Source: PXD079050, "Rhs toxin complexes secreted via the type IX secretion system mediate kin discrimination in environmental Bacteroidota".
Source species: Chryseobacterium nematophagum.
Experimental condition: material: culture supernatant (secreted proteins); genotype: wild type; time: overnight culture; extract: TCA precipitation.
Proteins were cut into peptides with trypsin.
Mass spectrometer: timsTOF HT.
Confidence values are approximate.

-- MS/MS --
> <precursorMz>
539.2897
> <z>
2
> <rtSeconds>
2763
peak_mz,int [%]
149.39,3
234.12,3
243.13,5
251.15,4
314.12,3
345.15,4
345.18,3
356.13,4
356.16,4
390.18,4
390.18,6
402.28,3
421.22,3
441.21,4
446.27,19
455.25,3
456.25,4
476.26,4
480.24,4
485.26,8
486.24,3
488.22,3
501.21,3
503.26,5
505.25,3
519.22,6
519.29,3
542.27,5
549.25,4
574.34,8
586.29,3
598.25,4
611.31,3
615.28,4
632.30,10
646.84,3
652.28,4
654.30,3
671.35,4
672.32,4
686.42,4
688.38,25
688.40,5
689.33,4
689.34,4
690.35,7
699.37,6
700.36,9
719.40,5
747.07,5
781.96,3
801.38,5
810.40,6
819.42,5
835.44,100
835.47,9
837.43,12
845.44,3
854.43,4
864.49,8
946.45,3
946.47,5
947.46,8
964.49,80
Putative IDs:
1. IEFNQLWK 99%
Theoretical neutral mass: 1076.5655 Da; Precursor error: -0.6 ppm; Organism: Chryseobacterium nematophagum; Precursor neutral mass: 1076.565 Da
Peak identities: b2 (243.13); int FNQ (390.18); y3 (446.27); b4-H2O (486.24); int FNQL (503.26); int EFNQ (519.22); int NQLW (542.27); y4 (574.34); b5-NH3 (615.28); b5 (632.30); y5-NH3 (671.35); y5 (688.38); y6 (835.44); y7-H2O (946.47); y7-NH3 (947.46); y7 (964.49)